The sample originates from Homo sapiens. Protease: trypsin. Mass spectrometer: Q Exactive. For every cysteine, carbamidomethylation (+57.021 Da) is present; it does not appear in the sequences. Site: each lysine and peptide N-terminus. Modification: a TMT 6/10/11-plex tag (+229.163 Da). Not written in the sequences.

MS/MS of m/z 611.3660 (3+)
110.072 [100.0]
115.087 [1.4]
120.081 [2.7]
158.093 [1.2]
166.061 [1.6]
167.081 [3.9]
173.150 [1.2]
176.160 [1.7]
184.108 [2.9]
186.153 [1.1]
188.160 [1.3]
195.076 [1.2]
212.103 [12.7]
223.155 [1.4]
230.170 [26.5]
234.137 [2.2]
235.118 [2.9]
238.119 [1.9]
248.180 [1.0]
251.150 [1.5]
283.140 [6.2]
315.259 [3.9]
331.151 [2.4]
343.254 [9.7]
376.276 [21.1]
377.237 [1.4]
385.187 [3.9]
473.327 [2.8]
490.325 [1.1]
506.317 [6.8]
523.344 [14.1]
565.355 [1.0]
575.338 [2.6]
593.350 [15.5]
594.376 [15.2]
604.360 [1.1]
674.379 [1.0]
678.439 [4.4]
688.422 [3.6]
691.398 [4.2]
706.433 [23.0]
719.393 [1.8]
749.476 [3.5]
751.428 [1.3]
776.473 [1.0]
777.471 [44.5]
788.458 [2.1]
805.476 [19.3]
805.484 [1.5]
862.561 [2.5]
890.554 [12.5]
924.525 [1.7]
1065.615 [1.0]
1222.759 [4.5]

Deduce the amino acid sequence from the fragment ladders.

The 3+ precursor at m/z 611.3660 corresponds to a neutral mass of 1831.076 Da.

From the C-terminus, the y series, with water plus one proton (19.018) as its origin:
y1 376.276: +357.258 = K(+229.16)
y2 523.344: +147.068 = F
y3 594.376: +71.032 = A
y5 805.476: +211.100 = possibly N + P (order not shown)
Last y ion to MH+: 1026.61 = an unresolved gap

b ladder (N-terminus first), start = proton (1.007):
b1 343.254: +342.247 = L/I with the terminal +229.16
b2 506.317: +163.063 = Y
b3 593.350: +87.033 = S
b4 706.433: +113.083 = L/I
b5 777.471: +71.038 = A
b6 890.554: +113.083 = L/I

Given the precursor mass, the b ion at 890.554 and the y ion at 805.476 break bonds that are 137.06 apart: H

Result: LYSLALH[211.100]AFK, incomplete where a mass is shown. Each L may be isoleucine.

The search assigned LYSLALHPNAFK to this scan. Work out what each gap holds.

- PN: calculated 211.096, observed 211.100
Calculated mass 1831.076 Da; observed 1831.076 Da.

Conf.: 0.99
What each peak is: 376.276 y1 +K; 523.344 y2 +F; 594.376 y3 +A; 805.476 y5 +PN; 343.254 b1 +L; 506.317 b2 +Y; 593.350 b3 +S; 706.433 b4 +L; 777.471 b5 +A; 890.554 b6 +L; 691.398 y4-NH3; 575.338 b3-H2O; 688.422 b4-H2O; 315.259 a1; 565.355 a3; 678.439 a4; 749.476 a5; 862.561 a6; 184.108 internal PN-CO; 212.103 internal PN; 223.155 internal LH-CO; 235.118 internal HP; 251.150 internal LH; 283.140 internal PNA; 110.072 imm. H; 120.081 imm. F; 230.170 cleaved tag